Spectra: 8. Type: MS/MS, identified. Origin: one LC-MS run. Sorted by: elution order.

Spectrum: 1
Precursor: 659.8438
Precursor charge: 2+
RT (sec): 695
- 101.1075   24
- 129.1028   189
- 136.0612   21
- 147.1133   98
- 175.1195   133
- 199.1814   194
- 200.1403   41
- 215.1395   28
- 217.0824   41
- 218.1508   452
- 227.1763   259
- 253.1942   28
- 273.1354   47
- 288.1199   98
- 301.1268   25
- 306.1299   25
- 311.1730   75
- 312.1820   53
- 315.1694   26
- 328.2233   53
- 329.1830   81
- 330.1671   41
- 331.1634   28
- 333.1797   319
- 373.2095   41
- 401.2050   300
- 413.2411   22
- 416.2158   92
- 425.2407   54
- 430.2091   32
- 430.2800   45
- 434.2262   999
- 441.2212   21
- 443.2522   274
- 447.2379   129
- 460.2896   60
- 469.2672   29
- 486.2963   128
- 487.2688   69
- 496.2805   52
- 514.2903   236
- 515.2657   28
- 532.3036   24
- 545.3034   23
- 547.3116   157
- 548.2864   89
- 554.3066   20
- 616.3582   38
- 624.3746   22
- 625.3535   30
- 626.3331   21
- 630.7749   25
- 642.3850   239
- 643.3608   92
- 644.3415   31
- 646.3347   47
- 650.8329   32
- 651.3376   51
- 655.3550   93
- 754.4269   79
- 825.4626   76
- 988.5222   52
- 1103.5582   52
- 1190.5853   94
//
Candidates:
1. KSDYAVTIEHR [probable, 90%]
Backbone bonds with an ion: 10 of 10 | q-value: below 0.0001
Peaks accounted for: 101.1075 a1; 175.1195 y1; 312.1820 y2; 331.1634 b3; 441.2212 y3; 554.3066 y4; 650.8329 p-H2O²⁺; 651.3376 p-NH3²⁺; 655.3550 y5; 754.4269 y6; 825.4626 y7; 988.5222 y8; 1103.5582 y9; 1190.5853 y10

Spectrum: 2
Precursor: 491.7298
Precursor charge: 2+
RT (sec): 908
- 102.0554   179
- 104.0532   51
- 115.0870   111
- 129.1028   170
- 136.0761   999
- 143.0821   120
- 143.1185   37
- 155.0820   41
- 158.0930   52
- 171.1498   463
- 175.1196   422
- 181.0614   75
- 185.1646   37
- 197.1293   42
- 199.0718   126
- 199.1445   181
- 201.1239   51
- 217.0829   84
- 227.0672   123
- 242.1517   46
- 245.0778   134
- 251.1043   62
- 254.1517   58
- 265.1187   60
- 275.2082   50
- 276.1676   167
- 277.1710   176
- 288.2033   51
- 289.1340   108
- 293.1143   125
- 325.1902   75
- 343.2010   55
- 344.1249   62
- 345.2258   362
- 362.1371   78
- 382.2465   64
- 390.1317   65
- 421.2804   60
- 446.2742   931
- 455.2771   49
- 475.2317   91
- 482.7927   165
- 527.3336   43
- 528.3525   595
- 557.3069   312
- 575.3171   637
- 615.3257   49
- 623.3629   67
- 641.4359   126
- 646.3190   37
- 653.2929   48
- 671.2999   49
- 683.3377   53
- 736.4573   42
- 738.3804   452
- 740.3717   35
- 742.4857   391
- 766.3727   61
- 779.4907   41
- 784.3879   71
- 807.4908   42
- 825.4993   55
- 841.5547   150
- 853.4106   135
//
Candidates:
1. EDYETGLR [confident, 99%]
Backbone bonds with an ion: 7 of 7 | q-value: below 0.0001
Peaks accounted for: 102.0554 a1; 136.0761 imm(Y); 158.0930 y1-NH3; 175.1196 y1; 217.0829 a2; 227.0672 b2-H2O; 245.0778 b2; 265.1187 int YE-CO; 288.2033 y2; 293.1143 int YE; 345.2258 y3; 390.1317 b3-H2O; 446.2742 y4; 557.3069 y5-H2O; 575.3171 y5; 738.3804 y6; 853.4106 y7
Probable co-eluting peptide: AAVTIPGVKK/2 at m/z 492.32, with 143.0821 b2; 242.1517 b3; 275.2082 y2; 343.2010 b4; 528.3525 y5; 641.4359 y6; 742.4857 y7; 841.5547 y8

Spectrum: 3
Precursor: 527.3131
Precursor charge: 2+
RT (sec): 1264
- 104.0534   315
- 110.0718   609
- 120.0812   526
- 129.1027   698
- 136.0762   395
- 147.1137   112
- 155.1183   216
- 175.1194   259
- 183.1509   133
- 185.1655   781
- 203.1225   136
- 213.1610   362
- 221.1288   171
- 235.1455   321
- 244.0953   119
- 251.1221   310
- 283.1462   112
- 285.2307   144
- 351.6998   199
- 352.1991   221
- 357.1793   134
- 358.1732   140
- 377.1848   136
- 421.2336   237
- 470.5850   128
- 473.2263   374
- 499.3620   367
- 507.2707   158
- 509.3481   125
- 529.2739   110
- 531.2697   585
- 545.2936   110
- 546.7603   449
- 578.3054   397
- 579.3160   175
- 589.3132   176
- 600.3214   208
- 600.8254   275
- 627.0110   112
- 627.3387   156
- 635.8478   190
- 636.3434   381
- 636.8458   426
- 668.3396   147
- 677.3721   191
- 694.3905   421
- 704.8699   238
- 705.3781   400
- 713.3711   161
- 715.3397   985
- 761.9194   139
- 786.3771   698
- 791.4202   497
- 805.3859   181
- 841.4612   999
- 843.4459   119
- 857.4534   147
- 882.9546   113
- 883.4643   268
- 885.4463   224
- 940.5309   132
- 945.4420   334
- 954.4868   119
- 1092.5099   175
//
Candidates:
1. LVFYVERK [confident, 98%]
Backbone bonds with an ion: 4 of 7 | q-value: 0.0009
Peaks accounted for: 120.0812 imm(F); 129.1027 y1-H2O; 136.0762 imm(Y); 147.1137 y1; 185.1655 a2; 213.1610 b2; 421.2336 y6²⁺; 677.3721 y5-NH3; 694.3905 y5; 841.4612 y6; 940.5309 y7
Probable co-eluting peptide: VRSEGADAVMFGGYHPEASK/4 at m/z 527.76, with 529.2739 b5; 668.3396 y6; 715.3397 b7; 786.3771 b8; 885.4463 b9; 945.4420 y9; 1092.5099 y10

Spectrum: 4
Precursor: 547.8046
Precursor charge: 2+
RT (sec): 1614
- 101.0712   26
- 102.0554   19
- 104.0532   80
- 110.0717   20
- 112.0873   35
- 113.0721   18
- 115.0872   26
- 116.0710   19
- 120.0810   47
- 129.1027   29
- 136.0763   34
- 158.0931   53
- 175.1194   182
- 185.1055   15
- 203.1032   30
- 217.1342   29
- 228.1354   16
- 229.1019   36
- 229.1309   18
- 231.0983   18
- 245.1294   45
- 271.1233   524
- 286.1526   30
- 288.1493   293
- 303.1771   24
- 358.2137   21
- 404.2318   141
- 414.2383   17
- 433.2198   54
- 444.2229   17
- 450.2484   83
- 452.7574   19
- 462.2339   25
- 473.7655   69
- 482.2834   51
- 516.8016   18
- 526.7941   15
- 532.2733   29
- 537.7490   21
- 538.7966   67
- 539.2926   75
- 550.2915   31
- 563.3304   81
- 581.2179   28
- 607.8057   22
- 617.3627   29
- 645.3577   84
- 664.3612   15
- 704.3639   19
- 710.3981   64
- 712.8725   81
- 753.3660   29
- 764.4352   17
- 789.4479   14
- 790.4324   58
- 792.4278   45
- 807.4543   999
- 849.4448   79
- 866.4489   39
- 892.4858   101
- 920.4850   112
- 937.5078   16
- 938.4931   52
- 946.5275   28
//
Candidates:
1. MRPFIFGAR [confident, 99%]
Backbone bonds with an ion: 8 of 8 | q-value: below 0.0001
Peaks accounted for: 104.0532 imm(M); 112.0873 imm(R-NH3); 120.0810 imm(F); 158.0931 y1-NH3; 175.1194 y1; 217.1342 int PF-CO; 229.1309 y2-NH3; 245.1294 int PF; 271.1233 b2-NH3; 286.1526 y3-NH3; 288.1493 b2; 303.1771 y3; 358.2137 int PFI; 404.2318 y7²⁺; 433.2198 y4-NH3; 450.2484 y4; 473.7655 y8-NH3²⁺; 482.2834 y8²⁺; 532.2733 b4; 538.7966 p-H2O²⁺; 539.2926 p-NH3²⁺; 563.3304 y5; 617.3627 a5; 645.3577 b5; 710.3981 y6; 764.4352 a6; 790.4324 y7-NH3; 792.4278 b6; 807.4543 y7; 849.4448 b7; 892.4858 a8; 920.4850 b8; 946.5275 y8-NH3

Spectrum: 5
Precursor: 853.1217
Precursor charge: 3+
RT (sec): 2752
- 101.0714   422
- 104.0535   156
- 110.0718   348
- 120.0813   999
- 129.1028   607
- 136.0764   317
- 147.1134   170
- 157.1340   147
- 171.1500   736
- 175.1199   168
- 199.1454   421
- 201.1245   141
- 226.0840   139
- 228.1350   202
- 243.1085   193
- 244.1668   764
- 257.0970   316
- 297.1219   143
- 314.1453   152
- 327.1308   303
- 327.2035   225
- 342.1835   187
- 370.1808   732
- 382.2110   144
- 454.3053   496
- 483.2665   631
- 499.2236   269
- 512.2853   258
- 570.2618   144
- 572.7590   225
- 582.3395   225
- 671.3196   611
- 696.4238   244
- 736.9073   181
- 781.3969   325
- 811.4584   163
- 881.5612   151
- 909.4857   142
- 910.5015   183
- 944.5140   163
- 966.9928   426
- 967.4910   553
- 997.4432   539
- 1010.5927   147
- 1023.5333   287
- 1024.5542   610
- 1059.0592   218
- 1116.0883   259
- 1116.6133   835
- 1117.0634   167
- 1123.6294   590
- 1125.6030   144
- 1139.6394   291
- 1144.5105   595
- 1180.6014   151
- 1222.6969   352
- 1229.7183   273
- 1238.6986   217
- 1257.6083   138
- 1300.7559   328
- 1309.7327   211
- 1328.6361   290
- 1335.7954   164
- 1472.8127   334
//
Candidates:
1. HGIDFTPNDFIAIGTDVLKVEQK [probable, 90%]
Backbone bonds with an ion: 7 of 22 | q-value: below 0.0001
Peaks accounted for: 101.0714 imm(Q); 110.0718 imm(H); 120.0813 imm(F); 129.1028 y1-H2O; 147.1134 y1; 327.1308 int PND; 499.2236 b9²⁺; 572.7590 b10²⁺; 671.3196 b6; 997.4432 b9; 1125.6030 y20²⁺; 1144.5105 b10; 1229.7183 y11; 1257.6083 b11; 1300.7559 y12; 1328.6361 b12
Probable co-eluting peptide: VVQNAIDDM[Oxidation]VFAVEEGKEIPLPK/3 at m/z 853.11, with 199.1454 b2; 244.1668 y2; 327.2035 b3; 454.3053 y4; 512.2853 b5; 1010.5927 y9; 1139.6394 y10; 1238.6986 y11

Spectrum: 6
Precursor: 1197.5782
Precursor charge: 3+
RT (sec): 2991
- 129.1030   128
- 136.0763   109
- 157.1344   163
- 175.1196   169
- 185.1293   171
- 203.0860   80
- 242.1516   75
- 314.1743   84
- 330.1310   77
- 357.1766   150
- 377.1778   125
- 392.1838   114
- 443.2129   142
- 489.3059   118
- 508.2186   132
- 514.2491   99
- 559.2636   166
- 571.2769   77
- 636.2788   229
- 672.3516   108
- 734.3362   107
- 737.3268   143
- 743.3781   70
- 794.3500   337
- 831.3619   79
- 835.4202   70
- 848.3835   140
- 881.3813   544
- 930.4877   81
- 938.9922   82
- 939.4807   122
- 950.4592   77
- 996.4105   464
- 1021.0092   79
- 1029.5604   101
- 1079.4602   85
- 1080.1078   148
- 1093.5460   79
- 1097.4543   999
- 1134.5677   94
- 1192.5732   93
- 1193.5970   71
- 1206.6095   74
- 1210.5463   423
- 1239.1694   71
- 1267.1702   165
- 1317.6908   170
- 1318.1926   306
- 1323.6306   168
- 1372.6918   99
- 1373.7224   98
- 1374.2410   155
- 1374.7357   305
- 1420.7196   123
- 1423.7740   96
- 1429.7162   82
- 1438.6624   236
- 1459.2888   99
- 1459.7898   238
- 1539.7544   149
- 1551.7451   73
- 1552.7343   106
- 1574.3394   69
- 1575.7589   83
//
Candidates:
1. ALEEAGYNPFLLKSEDVYIDLLTDSGTGAMSDR [probable, 90%]
Backbone bonds with an ion: 21 of 32 | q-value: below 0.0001
Peaks accounted for: 136.0763 imm(Y); 157.1344 a2; 175.1196 y1; 185.1293 b2; 203.0860 int AM; 314.1743 b3; 330.1310 int EEA; 377.1778 y3; 392.1838 int YID; 443.2129 b4; 508.2186 y4; 514.2491 b5; 571.2769 b6; 636.2788 y6; 734.3362 b7; 737.3268 y7; 794.3500 y8; 831.3619 b8-NH3; 848.3835 b8; 881.3813 y9; 996.4105 y10; 1079.4602 y11-H2O; 1097.4543 y11; 1134.5677 b20²⁺; 1193.5970 y22²⁺; 1210.5463 y12; 1323.6306 y13; 1429.7162 b13-NH3; 1438.6624 y14; 1551.7451 y15

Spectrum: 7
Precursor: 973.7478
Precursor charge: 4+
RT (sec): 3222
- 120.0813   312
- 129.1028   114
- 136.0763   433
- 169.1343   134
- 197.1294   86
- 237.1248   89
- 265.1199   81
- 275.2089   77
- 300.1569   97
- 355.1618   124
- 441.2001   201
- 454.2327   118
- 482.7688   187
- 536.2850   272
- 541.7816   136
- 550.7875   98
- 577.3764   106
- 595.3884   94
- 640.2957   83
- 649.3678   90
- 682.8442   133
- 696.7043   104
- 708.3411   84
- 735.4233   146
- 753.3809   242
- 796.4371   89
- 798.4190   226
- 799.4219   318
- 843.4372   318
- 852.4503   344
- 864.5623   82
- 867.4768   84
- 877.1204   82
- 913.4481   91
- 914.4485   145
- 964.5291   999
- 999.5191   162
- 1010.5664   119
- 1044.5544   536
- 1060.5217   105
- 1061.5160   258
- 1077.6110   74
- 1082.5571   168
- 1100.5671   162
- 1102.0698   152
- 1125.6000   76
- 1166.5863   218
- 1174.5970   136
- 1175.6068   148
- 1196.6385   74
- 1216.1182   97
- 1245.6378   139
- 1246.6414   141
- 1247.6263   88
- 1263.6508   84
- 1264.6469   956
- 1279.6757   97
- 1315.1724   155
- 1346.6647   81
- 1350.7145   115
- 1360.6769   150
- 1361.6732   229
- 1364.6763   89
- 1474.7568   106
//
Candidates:
1. [Gln->pyro-Glu]-QKDPSTLVFTYTPVEDPAVYKDAFADFQAFLEKK [probable, 90%]
Backbone bonds with an ion: 16 of 33 | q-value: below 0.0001
Peaks accounted for: 120.0813 imm(F); 129.1028 y1-H2O; 136.0763 imm(Y); 169.1343 int PV-CO; 197.1294 int PV; 237.1248 int TY-CO; 265.1199 int TY; 275.2089 y2; 355.1618 b3; 441.2001 int PVED; 541.7816 b10-H2O²⁺; 550.7875 b10²⁺; 640.2957 b6; 682.8442 b12²⁺; 696.7043 y18³⁺; 753.3809 b7; 843.4372 y22³⁺; 852.4503 b8; 877.1204 y23³⁺; 999.5191 b9; 1010.5664 y8; 1044.5544 y18²⁺; 1082.5571 b10-H2O; 1100.5671 b10; 1102.0698 y19²⁺; 1125.6000 y9; 1166.5863 y20²⁺; 1196.6385 y10; 1216.1182 y21²⁺; 1264.6469 y22²⁺; 1315.1724 y23²⁺; 1346.6647 b12-H2O; 1364.6763 b12
Probable co-eluting peptide: LSAPLILGVGTGENFVASDIPAFLPYTR/3 at m/z 973.54, with 536.2850 y4; 595.3884 b6; 649.3678 y5; 796.4371 y6; 864.5623 b9; 867.4768 y7; 964.5291 y8; 1077.6110 y9; 1279.6757 y11; 1350.7145 y12

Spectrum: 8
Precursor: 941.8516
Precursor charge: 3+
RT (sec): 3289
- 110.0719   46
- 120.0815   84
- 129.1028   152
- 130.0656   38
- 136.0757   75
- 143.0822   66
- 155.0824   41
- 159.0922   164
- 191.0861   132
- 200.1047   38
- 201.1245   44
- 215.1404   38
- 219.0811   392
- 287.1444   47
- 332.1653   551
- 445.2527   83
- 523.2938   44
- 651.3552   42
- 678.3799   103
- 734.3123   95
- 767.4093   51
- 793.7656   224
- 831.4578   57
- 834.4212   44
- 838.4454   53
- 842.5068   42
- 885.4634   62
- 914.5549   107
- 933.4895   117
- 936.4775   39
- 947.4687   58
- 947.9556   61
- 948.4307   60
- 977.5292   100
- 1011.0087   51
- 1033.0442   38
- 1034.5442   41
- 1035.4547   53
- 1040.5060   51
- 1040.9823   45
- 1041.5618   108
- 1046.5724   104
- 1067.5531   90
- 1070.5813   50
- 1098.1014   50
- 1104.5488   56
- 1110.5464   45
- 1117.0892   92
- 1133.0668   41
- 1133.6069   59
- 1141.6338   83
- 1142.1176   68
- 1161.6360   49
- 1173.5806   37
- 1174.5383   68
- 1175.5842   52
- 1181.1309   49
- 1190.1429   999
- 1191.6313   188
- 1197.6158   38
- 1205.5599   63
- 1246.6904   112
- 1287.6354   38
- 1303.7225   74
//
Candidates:
1. SMLLPSLQALEAELEARAHEFAGLVK [probable, 90%]
Backbone bonds with an ion: 7 of 25 | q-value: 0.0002
Peaks accounted for: 110.0719 imm(H); 120.0815 imm(F); 129.1028 y1-H2O; 191.0861 a2; 200.1047 int QA; 201.1245 int SL; 219.0811 b2; 332.1653 b3; 445.2527 b4; 831.4578 y23³⁺; 885.4634 y16²⁺; 933.4895 y17-NH3²⁺; 977.5292 y18²⁺; 1033.0442 y19-NH3²⁺; 1041.5618 y19²⁺; 1098.1014 y20²⁺; 1181.1309 y22-H2O²⁺; 1190.1429 y22²⁺; 1246.6904 y23²⁺

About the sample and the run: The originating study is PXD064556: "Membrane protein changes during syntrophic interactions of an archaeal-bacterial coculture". Species in the dataset: Nitratidesulfovibrio vulgaris str. Hildenborough and Methanococcus maripaludis S2. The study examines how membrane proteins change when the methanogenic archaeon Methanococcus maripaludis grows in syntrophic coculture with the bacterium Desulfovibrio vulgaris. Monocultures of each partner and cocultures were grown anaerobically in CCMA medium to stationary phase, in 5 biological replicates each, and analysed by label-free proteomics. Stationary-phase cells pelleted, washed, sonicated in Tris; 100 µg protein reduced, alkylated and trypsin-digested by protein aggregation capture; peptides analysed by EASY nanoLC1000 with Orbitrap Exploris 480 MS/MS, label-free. The protease here was trypsin. Mass spectrometer: Orbitrap Exploris 480. Fragmentation method: HCD.